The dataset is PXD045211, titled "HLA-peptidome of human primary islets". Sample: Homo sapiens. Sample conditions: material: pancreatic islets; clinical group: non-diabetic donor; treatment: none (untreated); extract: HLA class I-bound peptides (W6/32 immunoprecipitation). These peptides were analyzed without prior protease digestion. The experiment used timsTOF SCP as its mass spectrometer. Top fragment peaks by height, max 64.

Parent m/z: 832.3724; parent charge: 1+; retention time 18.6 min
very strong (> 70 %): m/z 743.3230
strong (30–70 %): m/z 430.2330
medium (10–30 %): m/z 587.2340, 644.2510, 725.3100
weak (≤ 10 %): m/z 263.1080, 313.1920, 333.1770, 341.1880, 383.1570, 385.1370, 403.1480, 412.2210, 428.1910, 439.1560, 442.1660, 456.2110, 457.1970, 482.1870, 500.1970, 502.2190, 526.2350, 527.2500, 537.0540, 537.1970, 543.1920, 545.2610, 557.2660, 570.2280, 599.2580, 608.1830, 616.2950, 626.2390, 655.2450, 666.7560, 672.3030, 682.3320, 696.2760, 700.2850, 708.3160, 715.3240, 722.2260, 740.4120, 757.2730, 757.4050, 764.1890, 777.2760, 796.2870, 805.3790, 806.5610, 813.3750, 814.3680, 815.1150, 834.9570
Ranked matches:
* SEADPSGVA 99%
Calculated mass: 831.3610 Da
Intensity explained: 82%
Bond coverage: 7 of 8
Source protein: Apoptosis regulatory protein Siva (SIVA1, O15304)
Location: 102-110
Observed mass: 831.365 Da
Order not fixed by the main ion series: S1-E2
Peaks accounted for: 743.3230 (b8), 430.2330 (y5), 725.3100 (b8-H2O), 644.2510 (b7), 587.2340 (b6), 545.2610 (y6), 814.3680 (precursor-H2O), 616.2950 (y7), 626.2390 (b7-H2O), 527.2500 (y6-H2O), 403.1480 (b4), 341.1880 (int PSGV), 715.3240 (a8), 412.2210 (y5-H2O), 333.1770 (y4), 500.1970 (b5), 482.1870 (b5-H2O), 385.1370 (b4-H2O)